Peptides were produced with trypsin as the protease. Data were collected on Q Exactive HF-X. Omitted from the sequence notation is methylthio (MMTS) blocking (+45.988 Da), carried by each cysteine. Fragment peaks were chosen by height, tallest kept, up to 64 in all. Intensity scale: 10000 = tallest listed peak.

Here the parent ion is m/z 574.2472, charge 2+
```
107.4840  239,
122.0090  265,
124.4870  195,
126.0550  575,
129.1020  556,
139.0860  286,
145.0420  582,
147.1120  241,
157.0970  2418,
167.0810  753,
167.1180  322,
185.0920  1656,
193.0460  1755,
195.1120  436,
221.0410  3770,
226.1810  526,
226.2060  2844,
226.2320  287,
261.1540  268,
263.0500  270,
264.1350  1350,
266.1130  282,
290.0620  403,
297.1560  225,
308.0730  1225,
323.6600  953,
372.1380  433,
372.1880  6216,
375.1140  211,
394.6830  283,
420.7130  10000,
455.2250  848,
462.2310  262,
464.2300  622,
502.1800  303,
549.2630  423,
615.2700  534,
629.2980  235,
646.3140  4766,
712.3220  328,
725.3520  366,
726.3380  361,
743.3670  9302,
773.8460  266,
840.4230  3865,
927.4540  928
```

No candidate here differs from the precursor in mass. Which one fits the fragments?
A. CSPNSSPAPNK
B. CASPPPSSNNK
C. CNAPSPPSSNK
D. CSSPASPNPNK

B = CASPPPSSNNK. How many b and y ions match? 2 for A, 15 for B, 2 for C and 2 for D.

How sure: high, 99%
Ion assignments:
- 420.7130: y_8++
- 743.3670: y_7
- 372.1880: y_7++
- 646.3140: y_6
- 840.4230: y_8
- 221.0410: b_2
- 157.0970: int(SP-CO)
- 193.0460: a_2
- 185.0920: int(SP)
- 308.0730: b_3
- 323.6600: y_6++
- 927.4540: y_9
- 455.2250: y_9-H2O++
- 167.0810: int(SP-H2O)
- 464.2300: y_9++
- 129.1020: y_1-H2O
- 195.1120: int(PP)
- 549.2630: y_5
- 290.0620: b_3-H2O
- 725.3520: y_7-H2O
- 726.3380: y_7-NH3
- 167.1180: int(PP-CO)
- 502.1800: b_5
- 261.1540: y_2
- 122.0090: a_1
- 462.2310: y_4
- 147.1120: y_1